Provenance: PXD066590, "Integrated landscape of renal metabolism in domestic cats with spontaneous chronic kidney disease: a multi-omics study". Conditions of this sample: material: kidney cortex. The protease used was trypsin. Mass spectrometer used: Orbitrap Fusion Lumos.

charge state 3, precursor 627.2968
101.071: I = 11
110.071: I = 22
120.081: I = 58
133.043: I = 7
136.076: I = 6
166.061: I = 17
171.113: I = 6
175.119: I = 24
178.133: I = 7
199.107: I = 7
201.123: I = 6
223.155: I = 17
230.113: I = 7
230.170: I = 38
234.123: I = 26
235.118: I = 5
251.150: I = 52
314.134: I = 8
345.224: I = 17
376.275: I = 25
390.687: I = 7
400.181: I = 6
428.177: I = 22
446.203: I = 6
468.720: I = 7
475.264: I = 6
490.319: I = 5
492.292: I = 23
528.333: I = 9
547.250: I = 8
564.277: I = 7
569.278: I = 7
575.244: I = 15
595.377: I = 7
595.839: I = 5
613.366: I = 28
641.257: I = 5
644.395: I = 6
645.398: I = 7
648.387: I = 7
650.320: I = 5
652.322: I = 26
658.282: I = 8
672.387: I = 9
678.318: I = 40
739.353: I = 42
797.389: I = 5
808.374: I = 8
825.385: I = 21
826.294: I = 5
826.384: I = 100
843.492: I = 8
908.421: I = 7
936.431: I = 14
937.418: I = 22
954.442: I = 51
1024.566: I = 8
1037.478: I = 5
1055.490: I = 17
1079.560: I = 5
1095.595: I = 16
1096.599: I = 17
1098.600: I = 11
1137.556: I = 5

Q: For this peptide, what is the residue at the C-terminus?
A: Arginine, R.

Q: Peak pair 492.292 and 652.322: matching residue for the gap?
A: Between the peaks lies a gap of 160.030, matching cysteine (C) with carbamidomethylation, for which the residue mass is 160.031.

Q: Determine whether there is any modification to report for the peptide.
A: Yes; carbamidomethylation on C12.

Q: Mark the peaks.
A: 175.119 (y1); 345.224 (y3); 492.292 (y4); 652.322 (y5); 739.353 (y6); 826.384 (y7); 954.442 (y8); 1055.490 (y9); 251.150 (b2); 564.277 (b5); 678.318 (b6); 825.385 (b7); 475.264 (y4-17); 936.431 (y8-18); 937.418 (y8-17); 468.720 (y8-18^2+); 908.421 (b8-18); 223.155 (a2); 650.320 (a6); 797.389 (a7); 171.113 (GL internal); 199.107 (PT internal); 230.113 (TQ internal); 235.118 (HP internal); 314.134 (PTD internal); 428.177 (PTDN internal); 575.244 (PTDNF internal); 101.071 (immonium Q); 110.071 (immonium H); 120.081 (immonium F); 133.043 (immonium C(cam))

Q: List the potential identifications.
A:
1. LHPTDNFTQSSC(cam)FGLR	near certain, 99%

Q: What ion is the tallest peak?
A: m/z 826.384 = y7; the last 7 residues (SSCFGLR), charge 1+.

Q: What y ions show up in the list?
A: y1, y3, y4, y5, y6, y7, y8 and y9.

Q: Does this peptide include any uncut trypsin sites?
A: None present.